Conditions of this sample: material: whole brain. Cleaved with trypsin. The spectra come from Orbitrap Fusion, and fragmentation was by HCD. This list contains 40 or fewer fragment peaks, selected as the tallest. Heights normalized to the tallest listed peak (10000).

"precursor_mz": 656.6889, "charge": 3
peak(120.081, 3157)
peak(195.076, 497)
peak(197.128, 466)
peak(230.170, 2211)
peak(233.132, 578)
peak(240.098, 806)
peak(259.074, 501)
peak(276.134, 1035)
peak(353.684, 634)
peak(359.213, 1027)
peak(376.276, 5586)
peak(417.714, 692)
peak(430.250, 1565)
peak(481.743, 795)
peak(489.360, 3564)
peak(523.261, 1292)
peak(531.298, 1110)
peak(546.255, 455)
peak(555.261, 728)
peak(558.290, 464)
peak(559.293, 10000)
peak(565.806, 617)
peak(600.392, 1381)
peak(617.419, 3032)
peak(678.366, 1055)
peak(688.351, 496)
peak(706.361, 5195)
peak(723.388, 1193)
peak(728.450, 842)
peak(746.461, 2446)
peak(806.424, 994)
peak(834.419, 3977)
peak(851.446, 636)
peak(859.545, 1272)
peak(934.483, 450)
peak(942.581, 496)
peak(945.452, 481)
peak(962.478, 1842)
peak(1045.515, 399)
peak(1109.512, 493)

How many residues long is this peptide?
It contains 12 residues.

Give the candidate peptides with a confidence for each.
1. [TMT6plex]-EAEFQQM[Oxidation]LEQLK[TMT6plex] | 99%

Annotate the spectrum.
m/z 120.081: F immonium
m/z 230.170: whole tag
m/z 276.134: int. FQ
m/z 359.213: b(1)
m/z 376.276: y(1)
m/z 430.250: b(2)
m/z 489.360: y(2)
m/z 531.298: a(3)
m/z 559.293: b(3)
m/z 600.392: y(3)-NH3
m/z 617.419: y(3)
m/z 678.366: a(4)
m/z 688.351: b(4)-H2O
m/z 706.361: b(4)
m/z 728.450: y(4)-H2O
m/z 746.461: y(4)
m/z 806.424: a(5)
m/z 834.419: b(5)
m/z 859.545: y(5)
m/z 934.483: a(6)
m/z 942.581: y(6)-CH4SO
m/z 945.452: b(6)-NH3
m/z 962.478: b(6)
m/z 1045.515: b(7)-CH4SO
m/z 1109.512: b(7)